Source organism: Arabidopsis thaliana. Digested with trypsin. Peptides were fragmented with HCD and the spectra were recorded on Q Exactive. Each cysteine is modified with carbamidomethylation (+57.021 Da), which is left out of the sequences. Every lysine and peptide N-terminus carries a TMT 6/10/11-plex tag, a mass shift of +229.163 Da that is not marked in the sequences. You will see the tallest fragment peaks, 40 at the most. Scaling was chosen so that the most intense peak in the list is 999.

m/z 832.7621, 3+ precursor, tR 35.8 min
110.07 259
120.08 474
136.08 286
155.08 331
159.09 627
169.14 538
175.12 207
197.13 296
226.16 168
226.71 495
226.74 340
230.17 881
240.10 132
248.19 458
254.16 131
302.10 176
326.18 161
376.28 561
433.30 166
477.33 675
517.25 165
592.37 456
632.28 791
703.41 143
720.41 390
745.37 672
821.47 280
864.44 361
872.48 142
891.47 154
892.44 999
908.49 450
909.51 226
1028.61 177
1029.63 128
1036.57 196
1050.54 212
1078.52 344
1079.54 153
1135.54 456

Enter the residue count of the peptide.
A total of 18 residues.

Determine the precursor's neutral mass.
Applying (m/z − 1.00728) × 3 yields 2495.264 Da.

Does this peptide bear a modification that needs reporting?
None.

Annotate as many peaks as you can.
y1: 376.28
y2: 477.33
y3: 592.37
y4: 720.41
y5: 821.47
y6: 908.49
y7: 1036.57
b3: 517.25
b4: 632.28
b5: 745.37
b6: 892.44
b7: 1078.52
b8: 1135.54
y6-NH3: 891.47
a6: 864.44
a7: 1050.54
internal-GP: 155.08
internal-PV-CO: 169.14
internal-PV: 197.13
internal-GPV: 254.16
internal-PVE: 326.18
imm F: 120.08
imm W: 159.09
tag ion: 230.17
b7 13C: 1079.54

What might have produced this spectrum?
GDDDLFWGPVEQSTQDTK
Confidence in the match: 99%
Runners-up: none close

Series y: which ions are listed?
y1, y2, y3, y4, y5, y6 and y7.

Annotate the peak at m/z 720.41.
m/z 720.41 is y4: the last 4 residues (QDTK), charge 1+.